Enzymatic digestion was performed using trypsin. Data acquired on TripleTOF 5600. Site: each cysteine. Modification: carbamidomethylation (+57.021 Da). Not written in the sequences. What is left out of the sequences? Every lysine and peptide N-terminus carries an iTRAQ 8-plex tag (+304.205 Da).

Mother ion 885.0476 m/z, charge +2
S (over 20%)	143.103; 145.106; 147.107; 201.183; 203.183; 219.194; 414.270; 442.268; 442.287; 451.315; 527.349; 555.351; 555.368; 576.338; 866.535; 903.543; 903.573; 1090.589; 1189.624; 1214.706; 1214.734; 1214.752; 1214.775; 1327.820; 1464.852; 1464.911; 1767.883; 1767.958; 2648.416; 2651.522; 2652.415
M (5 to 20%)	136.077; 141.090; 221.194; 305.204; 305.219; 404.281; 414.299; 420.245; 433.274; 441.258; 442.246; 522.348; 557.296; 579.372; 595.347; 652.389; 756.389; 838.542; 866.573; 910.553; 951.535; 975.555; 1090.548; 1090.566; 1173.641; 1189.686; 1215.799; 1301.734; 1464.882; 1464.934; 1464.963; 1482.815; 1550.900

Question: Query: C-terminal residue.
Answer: That is lysine (K).

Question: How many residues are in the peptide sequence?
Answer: A total of 11 residues.

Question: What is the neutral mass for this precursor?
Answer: That works out to 1768.081 Da: (m/z − 1.00728) × 2.

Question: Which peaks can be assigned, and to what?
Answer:
451.32 y1 +K
522.35 y2 +A
579.37 y3 +G
903.54 y6 +PNL
1214.73 y9 +PTL
1327.82 y10 +L
442.27 b1 +H
555.35 b2 +L
866.54 b5 +PTL
1301.73 b10-NH3
414.27 a1
838.54 a5

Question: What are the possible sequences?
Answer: HLPTLPNLGAK
Match probability: 0.99

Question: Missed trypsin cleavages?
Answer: Count: 0.

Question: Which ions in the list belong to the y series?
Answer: y1, y2, y3, y6, y9 and y10.